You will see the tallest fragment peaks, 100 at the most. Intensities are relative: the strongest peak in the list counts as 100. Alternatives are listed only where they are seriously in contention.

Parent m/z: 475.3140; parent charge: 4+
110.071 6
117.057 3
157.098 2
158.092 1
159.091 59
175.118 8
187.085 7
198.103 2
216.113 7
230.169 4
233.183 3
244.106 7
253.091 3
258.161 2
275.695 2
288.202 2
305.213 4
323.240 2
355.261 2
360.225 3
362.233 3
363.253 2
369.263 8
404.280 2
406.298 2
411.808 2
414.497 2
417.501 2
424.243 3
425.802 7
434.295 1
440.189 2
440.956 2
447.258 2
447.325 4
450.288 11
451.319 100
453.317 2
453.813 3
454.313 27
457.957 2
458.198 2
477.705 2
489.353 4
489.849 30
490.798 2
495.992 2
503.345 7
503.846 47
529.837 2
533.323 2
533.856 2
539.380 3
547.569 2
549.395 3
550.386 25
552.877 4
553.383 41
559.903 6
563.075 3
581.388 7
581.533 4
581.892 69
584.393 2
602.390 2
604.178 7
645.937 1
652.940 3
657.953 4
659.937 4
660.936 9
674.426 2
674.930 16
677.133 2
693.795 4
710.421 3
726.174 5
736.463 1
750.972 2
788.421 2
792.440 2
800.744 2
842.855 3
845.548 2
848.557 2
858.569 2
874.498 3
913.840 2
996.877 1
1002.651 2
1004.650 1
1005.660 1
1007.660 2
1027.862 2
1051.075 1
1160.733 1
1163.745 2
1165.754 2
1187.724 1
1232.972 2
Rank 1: [+304.2071]-K[+304.2071]IGVVGWVK[+304.2071]
Probability: 99%
Modifications: a TMTpro tag on the N-terminus, a TMTpro tag on K1 and a TMTpro tag on K9
Chemical formula: C72[13C]21H155N15[15N]6O19
Precursor error: -3.5 ppm
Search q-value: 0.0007
Source protein: Acylphosphatase-2 (ACYP2, P14621)
Protein positions: 33-41
Organism: Homo sapiens
Precursor neutral mass: 1897.227 Da
Stretches of unproven order: none
Fragment ions: 157.098 = int GV; 159.091 = imm W; 216.113 = int GW-CO; 244.106 = int GW; 275.695 = y2++; 305.213 = intact tag; 360.225 = y3-NH3++; 369.263 = b1++; 425.802 = b2++; 434.295 = y1-NH3+; 451.319 = y1+; 454.313 = b3++; 503.846 = b4++; 550.386 = y2+; 553.383 = b5++; 581.892 = b6++; 674.930 = b7++; 736.463 = y3+

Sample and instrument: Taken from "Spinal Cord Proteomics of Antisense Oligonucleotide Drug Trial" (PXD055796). Biological source: Homo sapiens. The sample: run type: fraction series; material: spinal cord tissue; extract: high-pH reversed-phase peptide fraction; fraction: 60. Cleavage enzyme: trypsin. The measurements used Orbitrap Astral as the mass spectrometer and HCD for fragmentation.